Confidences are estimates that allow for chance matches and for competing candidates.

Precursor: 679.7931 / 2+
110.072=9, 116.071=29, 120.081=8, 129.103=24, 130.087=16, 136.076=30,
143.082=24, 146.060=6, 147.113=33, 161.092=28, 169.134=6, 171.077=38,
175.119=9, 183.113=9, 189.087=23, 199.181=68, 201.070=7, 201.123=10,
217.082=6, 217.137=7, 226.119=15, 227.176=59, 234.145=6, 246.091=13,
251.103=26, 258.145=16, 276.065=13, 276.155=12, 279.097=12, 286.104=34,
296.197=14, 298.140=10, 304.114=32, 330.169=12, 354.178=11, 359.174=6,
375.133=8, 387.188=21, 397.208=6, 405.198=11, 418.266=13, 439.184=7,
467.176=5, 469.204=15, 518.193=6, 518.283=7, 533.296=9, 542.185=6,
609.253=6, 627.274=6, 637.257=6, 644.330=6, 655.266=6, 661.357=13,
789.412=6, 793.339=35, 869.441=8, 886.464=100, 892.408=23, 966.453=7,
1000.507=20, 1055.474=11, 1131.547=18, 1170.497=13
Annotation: 129.103 is y1-H2O | 130.087 is y1-NH3 | 136.076 is Y immonium | 147.113 is y1 | 161.092 is a2 | 171.077 is b2-H2O | 189.087 is b2 | 258.145 is y2-H2O | 276.155 is y2 | 286.104 is b3-H2O | 304.114 is b3 | 375.133 is internal-VDC(+57.02) | 387.188 is y3-H2O | 405.198 is y3 | 439.184 is a4 | 467.176 is b4 | 518.193 is internal-DC(+57.02)IE | 518.283 is y4 | 627.274 is y10-H2O^2 | 793.339 is y6 | 892.408 is y7 | 1055.474 is y8 | 1170.497 is y9
Interpretation: STDYVDC(+57.02)IEEK - 0.99
Modified residues: carbamidomethylation on C7
Chemical formula: C56H87N13O24S
Mass error: +0.7 ppm
Matched intensity: 41%
Bonds covered: 8 of 10
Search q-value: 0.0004
Measured neutral mass: 1357.572 Da

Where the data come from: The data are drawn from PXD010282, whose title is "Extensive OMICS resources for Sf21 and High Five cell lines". Organisms in this study: Spodoptera frugiperda and Trichoplusia ni. Recorded for this sample: strain: Sf21; material: cells; extract: tryptic peptides, high pH reversed-phase prefractionated; method: MaxQuant Andromeda peak list, HCD FTMS. enzyme=trypsin. Where isotope peaks gave a fragment's charge, it was converted to its singly charged m/z.